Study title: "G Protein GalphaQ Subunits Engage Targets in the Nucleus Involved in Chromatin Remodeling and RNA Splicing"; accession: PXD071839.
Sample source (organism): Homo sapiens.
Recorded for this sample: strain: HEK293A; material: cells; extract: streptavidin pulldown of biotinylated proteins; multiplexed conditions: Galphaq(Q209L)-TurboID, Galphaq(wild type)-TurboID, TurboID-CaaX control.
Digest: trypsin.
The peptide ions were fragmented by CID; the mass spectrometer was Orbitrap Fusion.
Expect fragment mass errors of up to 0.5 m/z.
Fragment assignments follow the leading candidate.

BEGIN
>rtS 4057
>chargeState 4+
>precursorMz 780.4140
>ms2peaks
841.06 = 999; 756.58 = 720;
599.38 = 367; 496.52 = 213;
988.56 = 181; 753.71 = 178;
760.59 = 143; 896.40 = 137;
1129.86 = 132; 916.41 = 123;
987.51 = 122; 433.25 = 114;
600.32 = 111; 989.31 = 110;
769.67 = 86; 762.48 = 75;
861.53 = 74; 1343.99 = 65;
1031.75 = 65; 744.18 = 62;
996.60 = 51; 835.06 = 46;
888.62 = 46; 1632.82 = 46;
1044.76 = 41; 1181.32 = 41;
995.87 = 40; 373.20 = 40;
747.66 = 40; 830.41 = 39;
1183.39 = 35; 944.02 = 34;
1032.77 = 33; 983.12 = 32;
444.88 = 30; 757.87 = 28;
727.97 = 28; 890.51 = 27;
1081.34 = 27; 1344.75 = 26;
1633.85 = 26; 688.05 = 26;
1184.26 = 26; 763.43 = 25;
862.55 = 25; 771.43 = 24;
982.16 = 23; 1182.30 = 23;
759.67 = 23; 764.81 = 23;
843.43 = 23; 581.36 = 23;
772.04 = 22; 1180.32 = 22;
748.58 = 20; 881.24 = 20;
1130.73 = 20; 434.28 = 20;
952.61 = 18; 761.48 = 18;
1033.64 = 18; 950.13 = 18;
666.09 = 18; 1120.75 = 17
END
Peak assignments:
373.20 y3 +TPR
599.38 y5 +PE
744.18 y10^2
888.62 y13^2 +SSD
1031.75 y16^2 +ASQ
1081.34 y17^2 +V
1129.86 y18^2 +P
753.71 y18^3
1180.32 y19^2 +T
896.40 y22^3 +PTE
433.25 b1 +(+304.21)-Q
760.59 b4 +PTE
861.53 b5 +T
759.67 b12^2
1632.82 b13 +D
841.06 b18^3
916.41 b20^3 +PE
581.36 y5-18
843.43 b5-18
434.28 b1 iso1
600.32 y5 iso1
761.48 b4 iso1
862.55 b5 iso1
1633.85 b13 iso1
Rank 1: (+304.21)-QPTETPVASQSSDK(+304.21)PSRDPETPR
Match confidence: firm
Modifications: a TMTpro tag on the N-terminus and a TMTpro tag on K14
Elemental formula: C119[13C]14H218N34[15N]4O47
Monoisotopic mass: 3117.6188 Da
Precursor error: +2.6 ppm
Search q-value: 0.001
Protein: Cell division cycle-associated protein 3 (CDCA3, Q99618)
Protein's organism: Homo sapiens
Observed mass: 3117.627 Da